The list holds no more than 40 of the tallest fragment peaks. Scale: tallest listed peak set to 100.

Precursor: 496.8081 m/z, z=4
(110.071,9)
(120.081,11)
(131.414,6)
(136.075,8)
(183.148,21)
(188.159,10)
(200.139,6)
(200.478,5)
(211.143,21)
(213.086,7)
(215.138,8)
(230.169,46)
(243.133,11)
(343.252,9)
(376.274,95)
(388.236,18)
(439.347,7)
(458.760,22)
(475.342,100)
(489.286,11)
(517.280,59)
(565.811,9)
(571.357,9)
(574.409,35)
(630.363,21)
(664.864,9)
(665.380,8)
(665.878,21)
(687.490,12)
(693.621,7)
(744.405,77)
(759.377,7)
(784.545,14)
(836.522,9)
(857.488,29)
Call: (+229.16)-ASELNLLETPLVVK(+229.16) (prob. 99%)
Modified residues: a TMT 6/10/11-plex tag on the N-terminus and a TMT 6/10/11-plex tag on K14
Monoisotopic mass: 1983.2022 Da
Share of listed intensity explained: 77%
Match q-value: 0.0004
Source protein: AT-hook containing transcription factor 1 (AHCTF1, A0A8V0Y5R2)
Residues: 1167-1180
Taxon: Gallus gallus
Order not shown by the fragments: A1-S2, L7-T9
Peak labels: 475.342 y2, 376.274 y1, 744.405 b5, 517.280 b3, 230.169 tag ion, 574.409 y3, 857.488 b6, 183.148 internal PL-CO, 211.143 internal PL, 630.363 b4, 388.236 b2, 784.545 y5, 687.490 y4, 243.133 internal EL, 489.286 a3, 215.138 internal EL-CO

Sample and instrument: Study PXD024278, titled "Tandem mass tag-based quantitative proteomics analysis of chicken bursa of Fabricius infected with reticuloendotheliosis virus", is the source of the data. Source species: Gallus gallus. Recorded for this sample: strain: specific-pathogen-free chicken; material: bursa of Fabricius; fraction: 5. Digestion was done with trypsin. Spectra from Q Exactive Plus, fragmentation method HCD.